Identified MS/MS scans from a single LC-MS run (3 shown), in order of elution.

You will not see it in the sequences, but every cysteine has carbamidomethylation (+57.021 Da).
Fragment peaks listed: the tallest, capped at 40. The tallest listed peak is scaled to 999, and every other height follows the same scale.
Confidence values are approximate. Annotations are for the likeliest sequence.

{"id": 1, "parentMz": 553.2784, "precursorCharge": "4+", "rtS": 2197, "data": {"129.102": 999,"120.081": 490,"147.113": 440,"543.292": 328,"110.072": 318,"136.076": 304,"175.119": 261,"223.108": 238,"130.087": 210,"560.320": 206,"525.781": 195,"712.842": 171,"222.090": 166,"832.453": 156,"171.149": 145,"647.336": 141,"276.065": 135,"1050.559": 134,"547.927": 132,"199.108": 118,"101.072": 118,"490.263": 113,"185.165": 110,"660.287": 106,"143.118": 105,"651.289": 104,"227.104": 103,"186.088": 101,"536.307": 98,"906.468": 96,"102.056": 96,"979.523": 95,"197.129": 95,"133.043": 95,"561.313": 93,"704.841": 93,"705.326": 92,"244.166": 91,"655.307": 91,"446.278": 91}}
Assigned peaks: 147.11 y1 +K; 647.34 y6; 832.45 y8 +GK; 979.52 y9 +F; 490.26 y9++; 1050.56 y10 +A; 525.78 y10++; 712.84 y13++ +DCV; 446.28 b4; 560.32 b5 +N; 129.10 y1-H2O; 130.09 y1-NH3; 543.29 b5-NH3; 102.06 imm. E; 120.08 imm. F; 133.04 imm. C(cam)
Call: KVFANPEDCVAFGKGEN(+0.98)AKK
How sure: 90%
Could also be: n/a
Monoisotopic mass: 2209.0838 Da
Source protein: Microsomal glutathione S-transferase 1 (MGST1, P10620)
Neutral mass: 2209.084 Da

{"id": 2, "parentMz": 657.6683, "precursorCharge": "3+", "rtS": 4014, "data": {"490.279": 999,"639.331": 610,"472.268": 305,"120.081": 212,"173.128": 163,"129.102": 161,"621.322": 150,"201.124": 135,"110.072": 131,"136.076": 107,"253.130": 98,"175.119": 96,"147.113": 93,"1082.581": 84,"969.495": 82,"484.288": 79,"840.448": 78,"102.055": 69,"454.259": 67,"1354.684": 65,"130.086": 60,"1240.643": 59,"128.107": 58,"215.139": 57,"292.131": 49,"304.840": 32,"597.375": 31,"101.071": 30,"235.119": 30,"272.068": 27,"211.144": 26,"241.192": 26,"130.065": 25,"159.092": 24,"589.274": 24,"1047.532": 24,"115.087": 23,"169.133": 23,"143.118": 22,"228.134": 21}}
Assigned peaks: 147.11 y1 +K; 484.29 y4 +SHL; 597.38 y5 +L; 840.45 y7 +DQ; 969.50 y8 +E; 1082.58 y9 +L; 1240.64 y11 +GT; 1354.68 y12 +N; 130.09 y1-NH3; 129.10 a1; 101.07 imm. Q; 102.06 imm. E; 110.07 imm. H
Call: (+43.01)-ISIEMNGTLEDQLSHLK
How sure: 99%
Could also be: n/a
Monoisotopic mass: 1969.9779 Da
Source protein: Alpha-actinin-4 (ACTN4, O43707)
Neutral mass: 1969.983 Da

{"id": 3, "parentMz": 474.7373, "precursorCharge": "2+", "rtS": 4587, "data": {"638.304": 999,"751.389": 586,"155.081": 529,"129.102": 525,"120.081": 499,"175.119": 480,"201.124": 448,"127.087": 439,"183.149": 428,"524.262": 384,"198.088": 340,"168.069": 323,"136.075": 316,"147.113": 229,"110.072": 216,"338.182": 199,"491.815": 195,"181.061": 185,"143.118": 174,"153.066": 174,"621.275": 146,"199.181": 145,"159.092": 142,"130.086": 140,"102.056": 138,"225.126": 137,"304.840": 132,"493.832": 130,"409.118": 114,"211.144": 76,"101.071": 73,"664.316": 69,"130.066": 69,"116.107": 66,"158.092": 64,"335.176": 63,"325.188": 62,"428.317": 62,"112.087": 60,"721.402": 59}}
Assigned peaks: 175.12 y1 +R; 338.18 y2 +Y; 524.26 y3 +W; 638.30 y4 +N; 751.39 y5 +L; 198.09 b2 +(+43.01)-GP; 158.09 y1-NH3; 621.28 y4-NH3; 325.19 internal-PLN; 112.09 imm. R-NH3; 136.08 imm. Y; 159.09 imm. W
Call: (+43.01)-GPLNWYR
How sure: 99%
Could also be: n/a
Monoisotopic mass: 947.4614 Da
Source protein: Bifunctional epoxide hydrolase 2 (EPHX2, P34913)
Neutral mass: 947.460 Da

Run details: Organism of origin: Homo sapiens. The proteins were cleaved with trypsin. Fragmentation mode: HCD.